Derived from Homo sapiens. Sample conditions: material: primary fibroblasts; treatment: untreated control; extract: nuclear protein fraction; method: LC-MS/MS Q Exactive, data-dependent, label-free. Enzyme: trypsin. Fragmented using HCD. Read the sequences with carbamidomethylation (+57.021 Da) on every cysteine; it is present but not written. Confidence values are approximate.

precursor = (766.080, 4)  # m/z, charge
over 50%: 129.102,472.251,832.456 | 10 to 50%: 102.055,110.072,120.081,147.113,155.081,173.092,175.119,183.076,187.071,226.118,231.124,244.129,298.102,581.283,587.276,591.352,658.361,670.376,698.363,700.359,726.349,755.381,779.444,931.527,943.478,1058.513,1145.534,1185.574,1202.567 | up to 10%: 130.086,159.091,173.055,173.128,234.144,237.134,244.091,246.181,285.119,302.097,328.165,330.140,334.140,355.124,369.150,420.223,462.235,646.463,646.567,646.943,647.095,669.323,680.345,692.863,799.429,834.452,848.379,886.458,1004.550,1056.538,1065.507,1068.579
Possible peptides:
1. EADGEQ[Deamidated]DEEEKDDGEAKEISTPTHWSK (likely)
2. EADGEQDEEEKDDGEAKEISTPTHWSK picked at isotope +1 (long shot)
Protein's organism: Homo sapiens
Peak labels (best match):
a(1) 102.055
imm(H) 110.072
y(1)-H2O 129.102
y(1)-NH3 130.086
y(1) 147.113
imm(W) 159.091
a(2) 173.092
b(2)-H2O 183.076
y(2) 234.144
int(ADG) 244.091
b(3)-H2O 298.102
int(DGE) 302.097
b(4)-H2O 355.124
y(3) 420.223
y(12)++ 692.863
y(6) 755.381
y(9) 1056.538